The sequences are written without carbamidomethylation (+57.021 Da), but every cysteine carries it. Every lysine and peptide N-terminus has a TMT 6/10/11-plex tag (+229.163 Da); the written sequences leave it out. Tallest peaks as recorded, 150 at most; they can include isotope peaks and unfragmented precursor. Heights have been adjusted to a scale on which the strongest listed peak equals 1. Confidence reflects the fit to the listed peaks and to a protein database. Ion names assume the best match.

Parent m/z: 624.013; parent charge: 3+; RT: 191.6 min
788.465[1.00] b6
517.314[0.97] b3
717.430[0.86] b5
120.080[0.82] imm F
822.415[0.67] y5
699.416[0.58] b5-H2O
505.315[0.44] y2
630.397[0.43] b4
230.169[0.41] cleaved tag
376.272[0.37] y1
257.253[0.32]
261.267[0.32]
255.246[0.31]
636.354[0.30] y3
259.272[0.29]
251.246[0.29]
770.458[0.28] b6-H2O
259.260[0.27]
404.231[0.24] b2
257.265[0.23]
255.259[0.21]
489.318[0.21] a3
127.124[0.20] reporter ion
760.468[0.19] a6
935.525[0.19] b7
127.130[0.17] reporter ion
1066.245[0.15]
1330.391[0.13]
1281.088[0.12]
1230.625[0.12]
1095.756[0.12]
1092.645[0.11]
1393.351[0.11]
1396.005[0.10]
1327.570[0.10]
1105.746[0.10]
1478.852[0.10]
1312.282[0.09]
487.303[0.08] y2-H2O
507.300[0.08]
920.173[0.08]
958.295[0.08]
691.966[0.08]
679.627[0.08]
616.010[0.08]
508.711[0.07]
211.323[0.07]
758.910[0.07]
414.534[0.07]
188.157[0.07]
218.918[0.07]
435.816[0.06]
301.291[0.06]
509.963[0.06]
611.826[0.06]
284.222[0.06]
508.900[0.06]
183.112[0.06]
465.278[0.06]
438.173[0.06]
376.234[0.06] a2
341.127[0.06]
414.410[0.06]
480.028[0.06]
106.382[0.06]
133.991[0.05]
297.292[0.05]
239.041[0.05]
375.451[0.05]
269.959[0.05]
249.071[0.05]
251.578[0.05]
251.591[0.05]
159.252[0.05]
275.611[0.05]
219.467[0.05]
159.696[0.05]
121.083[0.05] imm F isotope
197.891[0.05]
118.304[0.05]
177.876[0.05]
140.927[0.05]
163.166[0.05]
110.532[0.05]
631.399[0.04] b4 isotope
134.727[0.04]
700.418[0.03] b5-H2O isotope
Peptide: SSLISAFLGEMEK
Certainty: firm, 99%
Modified residues: only the fixed ones
Matched intensity: 58%
Backbone bonds with an ion: 10 of 12
Neutral mass: 1869.017 Da

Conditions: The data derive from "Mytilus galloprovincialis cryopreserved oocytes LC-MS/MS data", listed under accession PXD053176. The material is from Mytilus galloprovincialis. Conditions of this sample: material: oocytes; multiplexed conditions: seawater control, DMSO 1.5 M, ethylene glycol 1.5 M, each cryoprotectant with flash freezing or monitored slow freezing; fraction: 7. Digestion protease: trypsin. The instrument was LTQ Orbitrap Elite.